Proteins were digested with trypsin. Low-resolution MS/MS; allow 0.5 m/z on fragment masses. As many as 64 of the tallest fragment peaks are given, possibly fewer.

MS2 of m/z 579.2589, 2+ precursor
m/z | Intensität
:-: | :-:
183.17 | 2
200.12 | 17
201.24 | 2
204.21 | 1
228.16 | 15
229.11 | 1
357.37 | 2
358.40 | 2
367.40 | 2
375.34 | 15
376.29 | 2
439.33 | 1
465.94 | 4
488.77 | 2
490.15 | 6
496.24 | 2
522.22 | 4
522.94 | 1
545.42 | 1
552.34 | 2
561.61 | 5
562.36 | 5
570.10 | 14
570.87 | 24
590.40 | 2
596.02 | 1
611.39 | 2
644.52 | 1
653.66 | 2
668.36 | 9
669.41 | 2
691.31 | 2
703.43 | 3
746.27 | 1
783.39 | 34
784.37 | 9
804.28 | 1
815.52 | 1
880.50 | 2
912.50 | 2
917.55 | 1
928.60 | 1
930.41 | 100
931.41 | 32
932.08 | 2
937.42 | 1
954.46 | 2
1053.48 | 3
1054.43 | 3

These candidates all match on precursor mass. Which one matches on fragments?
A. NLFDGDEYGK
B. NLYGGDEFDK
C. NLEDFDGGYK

Answer: A
The matched b and y ions number 13 for A, 5 for B and 6 for C.

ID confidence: high
Labelled peaks: 204.21 -> y2, 496.24 -> y4, 668.36 -> y6, 783.39 -> y7, 930.41 -> y8, 465.94 -> y8^2, 522.22 -> y9^2, 228.16 -> b2, 375.34 -> b3, 490.15 -> b4, 954.46 -> b8, 912.50 -> y8-H2O, 358.40 -> b3-NH3, 200.12 -> a2, 570.10 -> p-H2O^2, 376.29 -> b3 iso1, 669.41 -> y6 iso1, 784.37 -> y7 iso1, 931.41 -> y8 iso1